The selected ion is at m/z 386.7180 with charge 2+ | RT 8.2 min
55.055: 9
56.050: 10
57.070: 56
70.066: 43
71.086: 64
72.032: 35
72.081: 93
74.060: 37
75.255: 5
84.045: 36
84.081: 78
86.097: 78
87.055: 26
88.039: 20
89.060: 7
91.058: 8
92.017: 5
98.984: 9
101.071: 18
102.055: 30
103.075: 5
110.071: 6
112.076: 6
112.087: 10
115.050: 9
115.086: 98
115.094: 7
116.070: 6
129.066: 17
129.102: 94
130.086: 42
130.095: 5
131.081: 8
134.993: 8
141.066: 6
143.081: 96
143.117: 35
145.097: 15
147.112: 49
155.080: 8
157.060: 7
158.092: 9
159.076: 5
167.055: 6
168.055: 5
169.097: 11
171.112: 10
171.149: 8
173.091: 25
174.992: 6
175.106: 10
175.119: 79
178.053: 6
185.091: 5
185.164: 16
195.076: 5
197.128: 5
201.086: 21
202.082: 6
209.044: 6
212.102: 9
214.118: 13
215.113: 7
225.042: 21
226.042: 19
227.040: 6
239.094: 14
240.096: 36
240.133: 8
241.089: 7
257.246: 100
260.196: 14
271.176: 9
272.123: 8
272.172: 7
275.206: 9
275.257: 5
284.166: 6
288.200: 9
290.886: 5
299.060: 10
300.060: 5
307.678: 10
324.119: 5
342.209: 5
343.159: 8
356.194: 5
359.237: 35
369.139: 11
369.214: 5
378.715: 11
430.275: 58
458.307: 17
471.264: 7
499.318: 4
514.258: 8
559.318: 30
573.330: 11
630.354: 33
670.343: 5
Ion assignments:
- y1 +R, 175.119
- y2 +I, 288.200
- y3 +A, 359.237
- y4 +A, 430.275
- y5 +E, 559.318
- y6 +A, 630.354
- b2 +AA, 143.081
- b3 +A, 214.118
- b4 +E, 343.159
- y1-NH3, 158.092
- y2-NH3, 271.176
- y3-NH3, 342.209
- a2, 115.086
- int. AAE, 272.123
- immonium E-H2O, 84.045
- immonium L/I, 86.097
- immonium E, 102.055
- immonium R-NH3, 112.087
Putative IDs:
#1 AAAEAAIR (99%)
Error: -3.2 ppm; Explained intensity: 31%; Bonds covered: 6 of 7; Source protein: Aminotransferase (aspC, A0A0K2GBZ8); Residues: 50-57; Protein's organism: Nitrospira moscoviensis; Observed mass: 771.421 Da; Order not fixed by the main ion series: none

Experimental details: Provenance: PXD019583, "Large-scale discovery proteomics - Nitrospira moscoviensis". The sample derives from Nitrospira moscoviensis. Sample conditions: run type: fraction series; strain: M-1; genome: NZ_CP011801.1; material: cells; medium: NOB mineral salts medium with nitrite; setting: membrane bioreactor, steady state; extract: soluble protein fraction, high pH reversed-phase fractionated; fraction: high pH fraction 1. Digested with trypsin. Measured on Q Exactive.